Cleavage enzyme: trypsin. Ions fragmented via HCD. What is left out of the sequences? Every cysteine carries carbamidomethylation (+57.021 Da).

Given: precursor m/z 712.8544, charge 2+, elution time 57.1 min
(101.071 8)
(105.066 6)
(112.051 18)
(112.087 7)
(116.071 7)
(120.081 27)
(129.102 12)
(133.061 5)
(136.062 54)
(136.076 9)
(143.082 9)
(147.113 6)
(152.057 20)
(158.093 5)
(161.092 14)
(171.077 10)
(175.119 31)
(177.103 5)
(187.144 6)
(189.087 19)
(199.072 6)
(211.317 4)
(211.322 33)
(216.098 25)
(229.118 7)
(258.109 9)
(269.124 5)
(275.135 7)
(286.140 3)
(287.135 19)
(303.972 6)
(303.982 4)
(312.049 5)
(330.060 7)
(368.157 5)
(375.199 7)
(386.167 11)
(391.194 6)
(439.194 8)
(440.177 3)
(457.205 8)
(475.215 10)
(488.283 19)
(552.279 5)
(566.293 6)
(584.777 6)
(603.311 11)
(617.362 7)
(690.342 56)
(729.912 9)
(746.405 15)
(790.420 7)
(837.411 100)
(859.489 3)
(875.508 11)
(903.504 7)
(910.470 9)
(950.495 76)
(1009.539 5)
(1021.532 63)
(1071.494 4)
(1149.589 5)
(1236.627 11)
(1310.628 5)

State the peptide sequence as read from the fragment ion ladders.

Since the precursor at m/z 712.8544 has charge 2+, its neutral mass is 1423.694 Da.

y series (read from the C-terminus; start 19.018, water plus a proton):
y1 175.119: +156.101 = R
y3 375.199: +200.080 = tentatively A + E, order unknown
y4 488.283: +113.084 = L/I
y5 603.311: +115.028 = D
y6 690.342: +87.031 = S
y7 837.411: +147.069 = F
y8 950.495: +113.084 = L/I
y9 1021.532: +71.037 = A
y10 1149.589: +128.057 = Q
y11 1236.627: +87.038 = S
Subtracting the last y ion from MH+: 188.07 = tentatively G + M, or S + T, order unknown

Here is the b series, read from the N-terminus and starting from a proton (1.007):
b2 189.087: +188.080 = tentatively G + M, or S + T, order unknown
b(n) 475.215: +286.128 = residues left unassigned

So far the sequence reads <gap 188.080>SQALFSDL<gap 200.080>R, with masses in place of the unread parts. Mass does not tell L from I, so L stands for either.

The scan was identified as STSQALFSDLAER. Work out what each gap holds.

The gap of 188.080 is ST, calculated 188.080.
The gap of 200.080 is AE, calculated 200.080.
Peptide mass: 1423.694 Da (calculated).

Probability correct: 99%
Assignments: {"imm(Q)": 101.07, "imm(R-NH3)": 112.09, "imm(F)": 120.08, "y1-NH3": 158.09, "a2": 161.09, "b2-H2O": 171.08, "y1": 175.12, "b2": 189.09, "int. SQ": 216.10, "int. DL": 229.12, "b3-H2O": 258.11, "y2-NH3": 287.14, "y3": 375.20, "b4-H2O": 386.17, "b5-H2O": 457.21, "b5": 475.22, "y4": 488.28, "y10-H2O²⁺": 566.29, "y5": 603.31, "y6": 690.34, "y7": 837.41, "y8": 950.50, "y9": 1021.53, "y10": 1149.59, "y11": 1236.63}